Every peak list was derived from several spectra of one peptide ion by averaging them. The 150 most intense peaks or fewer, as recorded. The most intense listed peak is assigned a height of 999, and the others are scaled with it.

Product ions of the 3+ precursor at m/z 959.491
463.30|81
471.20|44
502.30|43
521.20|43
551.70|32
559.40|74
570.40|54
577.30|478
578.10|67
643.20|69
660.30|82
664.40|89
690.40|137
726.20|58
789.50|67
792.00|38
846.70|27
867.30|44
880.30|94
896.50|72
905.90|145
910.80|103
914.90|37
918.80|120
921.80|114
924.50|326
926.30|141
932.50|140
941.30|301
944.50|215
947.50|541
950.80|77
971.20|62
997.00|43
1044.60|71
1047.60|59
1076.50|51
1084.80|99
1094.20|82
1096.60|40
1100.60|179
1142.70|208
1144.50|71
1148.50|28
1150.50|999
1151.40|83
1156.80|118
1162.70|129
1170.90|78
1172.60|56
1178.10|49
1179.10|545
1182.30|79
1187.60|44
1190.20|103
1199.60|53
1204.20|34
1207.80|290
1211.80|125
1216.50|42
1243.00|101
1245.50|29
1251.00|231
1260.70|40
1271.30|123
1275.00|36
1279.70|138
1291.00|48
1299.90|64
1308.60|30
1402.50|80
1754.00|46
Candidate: RPQSSAVPTILVYNGEVEM[Oxidation]VLGGSGGSR (99%)
PTMs: oxidation on M19; Molecular formula: C122H202N36O42S; Explained intensity: 43%; Backbone bonds with an ion: 9 of 27; Protein match: Glutathione hydrolase proenzyme 1 (ggt1, Q9US04); Protein's organism: Schizosaccharomyces pombe; Order not fixed by the main ion series: R1-T9, I10-E18, G26-R28
What each peak is: y_5 (463.30), y_6-H2O (502.30), y_7-H2O (559.40), y_7 (577.30), y_8 (690.40), y_9 (789.50), a_9 (896.50), b_9 (924.50), b_18^2 (971.20), b_19^2 (1044.60), y_11-H2O (1047.60), b_20^2 (1094.20), b_21^2 or b_11 (1150.50), b_22^2 (1179.10), b_23^2 (1207.80), b_24^2 (1251.00), b_25^2 (1279.70)

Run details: organism=Schizosaccharomyces pombe. Note that fragmentation was by CID. Fragment m/z values are accurate only to about 0.5.